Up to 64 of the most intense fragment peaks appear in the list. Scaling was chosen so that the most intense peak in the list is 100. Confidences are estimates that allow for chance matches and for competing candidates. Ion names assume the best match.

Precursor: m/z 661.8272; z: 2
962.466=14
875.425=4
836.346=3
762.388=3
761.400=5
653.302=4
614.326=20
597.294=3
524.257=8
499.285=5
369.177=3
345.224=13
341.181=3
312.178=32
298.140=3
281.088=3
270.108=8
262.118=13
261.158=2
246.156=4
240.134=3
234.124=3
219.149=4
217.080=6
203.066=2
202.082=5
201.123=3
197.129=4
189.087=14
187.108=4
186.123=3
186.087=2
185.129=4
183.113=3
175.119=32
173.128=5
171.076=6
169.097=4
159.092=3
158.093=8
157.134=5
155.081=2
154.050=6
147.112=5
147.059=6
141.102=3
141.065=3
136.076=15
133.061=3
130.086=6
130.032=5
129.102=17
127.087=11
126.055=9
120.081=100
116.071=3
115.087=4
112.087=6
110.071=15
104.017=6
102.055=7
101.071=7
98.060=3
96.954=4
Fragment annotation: 112.087 imm. R-NH3 | 120.081 imm. F | 127.087 int(PG-CO) | 155.081 int(PG) | 158.093 y1-NH3 | 169.097 int(VS-H2O) | 175.119 y1 | 187.108 int(VS) | 202.082 int(SN) | 234.124 a3 | 246.156 y2 | 262.118 b3 | 270.108 int(PGD) | 345.224 y3 | 369.177 int(PGDV) | 597.294 y6-NH3 | 614.326 y6 | 761.400 y7 | 962.466 y9
Proposed peptide: GGFVSNFPGDVAR
Estimated confidence: firm, 99%
Other possibilities: none
Formula: C59H87N17O18; Calculated mass: 1321.6415 Da; Error: -1.2 ppm; Explained intensity: 50%; Bonds covered: 7 of 12; Measured neutral mass: 1321.640 Da; Order not shown by the fragments: G1-F3, S5-N6, P8-D10

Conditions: Digestion: trypsin. Spectra were acquired by HCD fragmentation.